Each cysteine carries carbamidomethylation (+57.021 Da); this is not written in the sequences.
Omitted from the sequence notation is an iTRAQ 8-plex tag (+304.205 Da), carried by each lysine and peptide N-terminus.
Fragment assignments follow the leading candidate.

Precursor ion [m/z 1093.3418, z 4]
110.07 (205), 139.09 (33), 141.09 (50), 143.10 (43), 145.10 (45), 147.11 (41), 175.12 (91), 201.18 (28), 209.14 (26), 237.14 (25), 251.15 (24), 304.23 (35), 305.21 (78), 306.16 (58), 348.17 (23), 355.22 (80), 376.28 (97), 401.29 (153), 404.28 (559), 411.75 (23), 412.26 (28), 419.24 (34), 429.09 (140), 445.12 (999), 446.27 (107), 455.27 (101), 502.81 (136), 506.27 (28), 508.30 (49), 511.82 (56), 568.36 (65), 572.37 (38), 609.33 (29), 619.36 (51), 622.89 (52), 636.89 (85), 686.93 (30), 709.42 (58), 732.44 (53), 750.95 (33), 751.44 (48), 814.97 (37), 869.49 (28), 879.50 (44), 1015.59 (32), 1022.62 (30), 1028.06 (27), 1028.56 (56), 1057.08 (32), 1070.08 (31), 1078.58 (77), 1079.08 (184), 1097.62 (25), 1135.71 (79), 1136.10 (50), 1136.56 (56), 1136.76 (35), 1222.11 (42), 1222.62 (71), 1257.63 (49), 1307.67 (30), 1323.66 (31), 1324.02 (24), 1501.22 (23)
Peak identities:
y1 175.12
y3 401.29
y8 1015.59
y8(2+) 508.30
y10(2+) 609.33
y18(2+) 1028.06
y19(2+) 1078.58
y20(2+) 1136.10
y22(2+) 1222.11
y23(2+) 1257.63
b1 404.28
b3 572.37
b4 709.42
b4(2+) 355.22
b5(2+) 411.75
b6(2+) 455.27
b7 1022.62
b7(2+) 511.82
b8 1135.71
b8(2+) 568.36
b9(2+) 636.89
b11(2+) 750.95
b12(2+) 814.97
b13(2+) 879.50
b34(3+) 1324.02
y19-NH3(2+) 1070.08
b6-H2O(2+) 446.27
b7-H2O(2+) 502.81
a1 376.28
internal HV-CO 209.14
internal HV 237.14
internal HI 251.15
internal PAH 306.16
internal PAHI 419.24
internal PAHIS 506.27
internal PAHISL 619.36
imm(H) 110.07
whole tag 305.21
b11(2+) isotope 751.44
y18(2+) isotope 1028.56
y19(2+) isotope 1079.08
y22(2+) isotope 1222.62
First choice: VPAHISLLHVEQEVAGDDTPALQSVLESDTIREDLLR
Match confidence: 90%
Modified residues: only the fixed ones | Source protein: ATP-binding cassette sub-family F member 3 (Abcf3, Q66H39) | Protein positions: 230-266

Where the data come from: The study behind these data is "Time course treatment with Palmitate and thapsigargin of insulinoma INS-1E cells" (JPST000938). The biological source of the sample is Rattus rattus. The proteins underwent trypsin digestion. Spectra were recorded on LTQ Orbitrap Velos using HCD fragmentation.